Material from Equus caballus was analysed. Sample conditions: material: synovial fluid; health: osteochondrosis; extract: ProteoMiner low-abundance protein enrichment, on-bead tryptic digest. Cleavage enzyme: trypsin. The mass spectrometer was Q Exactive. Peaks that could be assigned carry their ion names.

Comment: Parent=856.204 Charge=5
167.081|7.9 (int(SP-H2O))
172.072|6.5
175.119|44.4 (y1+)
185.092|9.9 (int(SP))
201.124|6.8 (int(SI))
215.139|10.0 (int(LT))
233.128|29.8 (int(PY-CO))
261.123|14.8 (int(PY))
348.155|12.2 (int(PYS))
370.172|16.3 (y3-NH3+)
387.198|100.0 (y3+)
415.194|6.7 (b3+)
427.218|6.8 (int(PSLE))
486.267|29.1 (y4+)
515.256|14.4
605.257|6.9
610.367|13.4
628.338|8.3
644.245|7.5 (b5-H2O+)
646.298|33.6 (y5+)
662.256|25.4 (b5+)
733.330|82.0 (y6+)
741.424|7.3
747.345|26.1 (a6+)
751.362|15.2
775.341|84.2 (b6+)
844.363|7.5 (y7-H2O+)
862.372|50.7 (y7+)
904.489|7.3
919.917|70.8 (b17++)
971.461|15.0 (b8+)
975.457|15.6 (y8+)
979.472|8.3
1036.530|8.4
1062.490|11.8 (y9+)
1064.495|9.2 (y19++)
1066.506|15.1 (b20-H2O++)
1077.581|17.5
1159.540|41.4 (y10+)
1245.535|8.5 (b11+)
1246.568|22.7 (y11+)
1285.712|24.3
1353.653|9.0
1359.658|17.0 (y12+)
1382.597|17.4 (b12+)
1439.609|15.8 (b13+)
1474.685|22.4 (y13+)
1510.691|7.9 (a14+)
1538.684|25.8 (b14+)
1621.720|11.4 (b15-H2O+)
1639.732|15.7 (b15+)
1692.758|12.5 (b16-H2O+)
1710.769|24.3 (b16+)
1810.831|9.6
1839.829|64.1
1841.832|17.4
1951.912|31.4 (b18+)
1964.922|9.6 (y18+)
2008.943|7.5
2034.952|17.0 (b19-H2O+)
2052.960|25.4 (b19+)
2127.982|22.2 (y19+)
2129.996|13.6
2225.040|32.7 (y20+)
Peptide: REEC[Carbamidomethyl]SIPVC[Carbamidomethyl]GGHGVTAQLTPYSSSTKN[Deamidated]LSPSLESC[Carbamidomethyl]VPDR - very strong, 98%
Mods: carbamidomethylation on C4, carbamidomethylation on C9, deamidation on N27 and carbamidomethylation on C35; Formula: C177H286N52O65S3; Explained intensity: 81%; Bond coverage: 27 of 38; Precursor neutral mass: 4275.984 Da; Order taken from the database: R1-E3, C4-S5, P7-V8, C9-G11, S22-K26, P37-D38